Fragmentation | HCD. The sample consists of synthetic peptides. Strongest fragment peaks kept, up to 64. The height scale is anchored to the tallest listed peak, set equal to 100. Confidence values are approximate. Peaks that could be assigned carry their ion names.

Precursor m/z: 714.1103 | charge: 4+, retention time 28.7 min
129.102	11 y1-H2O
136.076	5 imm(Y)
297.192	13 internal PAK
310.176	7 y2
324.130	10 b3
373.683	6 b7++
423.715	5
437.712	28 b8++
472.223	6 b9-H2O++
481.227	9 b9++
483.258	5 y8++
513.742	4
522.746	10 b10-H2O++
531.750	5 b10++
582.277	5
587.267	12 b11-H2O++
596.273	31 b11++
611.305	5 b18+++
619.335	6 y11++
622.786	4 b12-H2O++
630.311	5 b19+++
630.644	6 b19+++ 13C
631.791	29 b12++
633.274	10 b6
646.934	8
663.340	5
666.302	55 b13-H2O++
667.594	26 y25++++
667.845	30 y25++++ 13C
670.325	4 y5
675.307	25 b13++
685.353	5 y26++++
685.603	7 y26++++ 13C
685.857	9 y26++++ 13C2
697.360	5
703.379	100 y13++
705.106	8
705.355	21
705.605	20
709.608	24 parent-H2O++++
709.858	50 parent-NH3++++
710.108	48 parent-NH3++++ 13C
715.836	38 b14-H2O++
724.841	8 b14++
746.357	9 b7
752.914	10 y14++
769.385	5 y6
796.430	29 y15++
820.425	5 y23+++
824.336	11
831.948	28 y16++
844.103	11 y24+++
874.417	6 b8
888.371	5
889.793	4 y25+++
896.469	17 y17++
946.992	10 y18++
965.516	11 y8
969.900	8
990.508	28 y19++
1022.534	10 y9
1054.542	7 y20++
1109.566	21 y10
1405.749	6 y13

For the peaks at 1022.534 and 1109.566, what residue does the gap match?
The two peaks differ by 87.032; this matches serine (S), residue mass 87.032.

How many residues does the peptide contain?
27 residues.

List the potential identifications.
* DAHATHLQSTEASVPAKSGPVVQTMYK - 0.99